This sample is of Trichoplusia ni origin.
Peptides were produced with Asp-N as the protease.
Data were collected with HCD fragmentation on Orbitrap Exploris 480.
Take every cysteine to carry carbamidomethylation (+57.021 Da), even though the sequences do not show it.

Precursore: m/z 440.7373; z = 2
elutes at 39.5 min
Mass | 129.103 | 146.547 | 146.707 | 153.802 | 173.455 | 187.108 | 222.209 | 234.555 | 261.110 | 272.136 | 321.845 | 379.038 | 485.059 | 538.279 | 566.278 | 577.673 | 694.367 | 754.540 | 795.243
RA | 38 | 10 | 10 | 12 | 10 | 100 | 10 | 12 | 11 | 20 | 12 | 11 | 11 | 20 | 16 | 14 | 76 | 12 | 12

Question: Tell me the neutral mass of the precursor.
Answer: That works out to 879.460 Da: (m/z − 1.00728) × 2.

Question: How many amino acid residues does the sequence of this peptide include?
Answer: Number of residues: 7.

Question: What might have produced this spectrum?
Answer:
#1 DRFFKPA 0.98

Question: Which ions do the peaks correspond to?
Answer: [(187.108, "y2+"), (272.136, "b2+"), (566.278, "b4+"), (694.367, "b5+"), (538.279, "a4+")]

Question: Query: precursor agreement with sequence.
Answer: The m/z should be 440.7374 in theory, so the error is -0.3 ppm.

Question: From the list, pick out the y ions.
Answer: y2.